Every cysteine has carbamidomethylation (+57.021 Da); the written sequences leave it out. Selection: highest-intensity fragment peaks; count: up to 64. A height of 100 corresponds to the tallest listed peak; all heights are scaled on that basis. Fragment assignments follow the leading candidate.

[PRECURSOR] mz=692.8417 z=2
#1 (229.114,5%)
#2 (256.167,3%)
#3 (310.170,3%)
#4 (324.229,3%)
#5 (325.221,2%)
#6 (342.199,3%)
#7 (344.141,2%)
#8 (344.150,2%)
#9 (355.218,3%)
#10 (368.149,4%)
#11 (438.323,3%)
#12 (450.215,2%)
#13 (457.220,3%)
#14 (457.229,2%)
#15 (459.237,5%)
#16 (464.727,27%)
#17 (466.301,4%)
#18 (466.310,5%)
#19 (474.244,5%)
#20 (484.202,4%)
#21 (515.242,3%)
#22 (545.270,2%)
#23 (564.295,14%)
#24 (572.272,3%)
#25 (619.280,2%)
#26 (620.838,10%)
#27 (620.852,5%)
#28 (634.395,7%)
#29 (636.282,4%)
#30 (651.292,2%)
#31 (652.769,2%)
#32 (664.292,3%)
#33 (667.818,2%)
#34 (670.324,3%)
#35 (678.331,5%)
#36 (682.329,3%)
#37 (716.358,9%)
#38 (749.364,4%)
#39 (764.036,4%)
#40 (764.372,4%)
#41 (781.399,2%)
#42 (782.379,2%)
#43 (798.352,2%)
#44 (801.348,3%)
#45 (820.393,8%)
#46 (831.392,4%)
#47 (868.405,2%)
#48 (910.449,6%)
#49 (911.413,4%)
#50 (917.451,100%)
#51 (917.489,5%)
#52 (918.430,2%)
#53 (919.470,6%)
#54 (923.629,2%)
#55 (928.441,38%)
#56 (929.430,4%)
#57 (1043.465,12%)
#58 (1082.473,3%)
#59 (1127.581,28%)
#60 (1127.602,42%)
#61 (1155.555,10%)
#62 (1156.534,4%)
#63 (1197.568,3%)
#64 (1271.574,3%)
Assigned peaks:
m/z 928.44: y9
m/z 464.73: y9 2+
m/z 1043.47: y10
m/z 716.36: y7
m/z 910.45: y9-H2O
m/z 474.24: y5
m/z 229.11: b2
m/z 1156.53: y11
m/z 636.28: y12 2+
m/z 911.41: y9-NH3
m/z 764.37: b7-H2O
m/z 831.39: y8
m/z 1082.47: b10
m/z 342.20: b3
m/z 1271.57: y12
m/z 457.22: y5-NH3
m/z 782.38: b7
m/z 344.14: int(DLD)
m/z 651.29: b6-H2O
m/z 457.23: b4
Leading candidate: IDLDPDIENGAGR (prob. 0.90)
Mods: none | Monoisotopic mass: 1383.6630 Da | Residues whose order the peaks leave open: N9-G10, A11-R13
Probable co-eluting peptide: AALPIPAATTEAEK, charge 2, m/z 691.88; its peaks: b5 466.30, y7 749.36, y8 820.39, y9 917.45, y11 1127.58

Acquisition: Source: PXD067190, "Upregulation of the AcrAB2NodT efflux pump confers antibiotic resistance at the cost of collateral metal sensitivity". Taxonomy: Caulobacter vibrioides. Sample details: material: whole cells (total protein fraction). The protease here was trypsin. Instrument of acquisition: timsTOF Pro.